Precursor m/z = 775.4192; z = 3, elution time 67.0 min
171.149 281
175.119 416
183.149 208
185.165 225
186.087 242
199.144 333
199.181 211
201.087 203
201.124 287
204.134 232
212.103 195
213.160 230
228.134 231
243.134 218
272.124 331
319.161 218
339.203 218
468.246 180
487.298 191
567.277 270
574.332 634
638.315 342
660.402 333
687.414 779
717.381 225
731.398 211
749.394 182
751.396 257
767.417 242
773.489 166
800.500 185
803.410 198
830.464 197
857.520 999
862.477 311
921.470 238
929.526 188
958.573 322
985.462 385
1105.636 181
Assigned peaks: 857.520: y(9) | 687.414: y(7) | 574.332: y(6) | 175.119: y(1) | 272.124: b(3) | 201.087: b(2) | 487.298: y(5) | 800.500: y(8) | 468.246: b(5)-H2O
First choice: EAALTFSTGFQSNLGIISALAGR
Confidence in the match: probable, 90%
PTMs: none | Chemical formula: C103H166N28O33 | Error: +8.0 ppm | Matched intensity: 34% | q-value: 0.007 | Taxon: Thermoclostridium stercorarium | Neutral mass: 2323.236 Da

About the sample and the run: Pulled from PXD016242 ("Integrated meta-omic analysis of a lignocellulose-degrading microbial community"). Recorded for this sample: organism: SEM1b microbial consortium (Ruminiclostridium thermocellum, Coprothermobacter proteolyticus, Methanothermobacter thermautotrophicus and others); material: cells from culture; medium: spruce cellulose medium; time: 23 h. The protein sample was treated with trypsin for digestion. Instrument = Q Exactive; fragmentation = HCD.